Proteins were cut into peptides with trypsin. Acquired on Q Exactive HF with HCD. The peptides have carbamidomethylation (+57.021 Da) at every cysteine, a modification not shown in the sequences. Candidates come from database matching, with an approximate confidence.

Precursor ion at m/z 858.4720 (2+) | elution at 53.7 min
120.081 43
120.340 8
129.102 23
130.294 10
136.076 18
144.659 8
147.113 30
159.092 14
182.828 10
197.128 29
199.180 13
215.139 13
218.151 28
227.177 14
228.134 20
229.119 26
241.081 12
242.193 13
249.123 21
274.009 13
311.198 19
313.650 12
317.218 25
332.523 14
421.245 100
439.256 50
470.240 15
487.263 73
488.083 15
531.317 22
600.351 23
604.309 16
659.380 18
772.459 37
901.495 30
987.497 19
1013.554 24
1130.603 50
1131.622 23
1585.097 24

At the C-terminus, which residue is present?
Lysine, K.

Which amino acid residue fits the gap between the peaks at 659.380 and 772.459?
With a residue mass of 113.084, leucine or isoleucine (L/I) matches the gap of 113.079.

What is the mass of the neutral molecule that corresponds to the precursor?
1714.929 Da, i.e. (m/z − 1.00728) × 2.

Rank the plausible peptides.
[-17.0265]-QLITFTQELQDVVAK, probability 90%

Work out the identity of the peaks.
147.113 y1
218.151 y2
317.218 y3
531.317 y5
659.380 y6
772.459 y7
901.495 y8
1130.603 y10
439.256 b4
129.102 y1-H2O
421.245 b4-H2O
197.128 a2
199.180 LI-CO internal
215.139 IT internal
227.177 LI internal
249.123 TF internal
120.081 imm(F)

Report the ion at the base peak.
Ion: b4-H2O. m/z: 421.245. Corresponds to the first 4 residues (QLIT), charge 1+ after loss of water.